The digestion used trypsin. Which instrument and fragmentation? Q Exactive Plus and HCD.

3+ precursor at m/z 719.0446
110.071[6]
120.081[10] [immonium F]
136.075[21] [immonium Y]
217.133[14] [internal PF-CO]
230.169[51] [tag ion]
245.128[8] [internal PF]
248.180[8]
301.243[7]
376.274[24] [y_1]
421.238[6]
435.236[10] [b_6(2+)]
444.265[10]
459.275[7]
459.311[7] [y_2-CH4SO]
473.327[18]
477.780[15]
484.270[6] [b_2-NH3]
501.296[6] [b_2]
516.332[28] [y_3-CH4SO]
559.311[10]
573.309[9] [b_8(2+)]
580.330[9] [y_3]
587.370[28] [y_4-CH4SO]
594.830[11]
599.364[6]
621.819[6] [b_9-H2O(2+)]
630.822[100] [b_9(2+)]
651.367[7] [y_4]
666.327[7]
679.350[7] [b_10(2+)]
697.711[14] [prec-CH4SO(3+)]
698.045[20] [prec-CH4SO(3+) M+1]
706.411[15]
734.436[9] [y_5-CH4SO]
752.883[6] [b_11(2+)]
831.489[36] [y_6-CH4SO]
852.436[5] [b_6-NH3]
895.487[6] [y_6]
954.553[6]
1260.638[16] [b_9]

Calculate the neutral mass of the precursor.
It comes to 2154.112 Da, via (m/z − 1.00728) × 3.

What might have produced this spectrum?
- [TMT6plex]-DRPPSSIYDPFAGM[Oxidation]K[TMT6plex] | 99%

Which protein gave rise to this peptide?
Phosphoinositide 3-kinase adapter protein 1 (Pik3ap1, Q9EQ32), residues 587 to 601.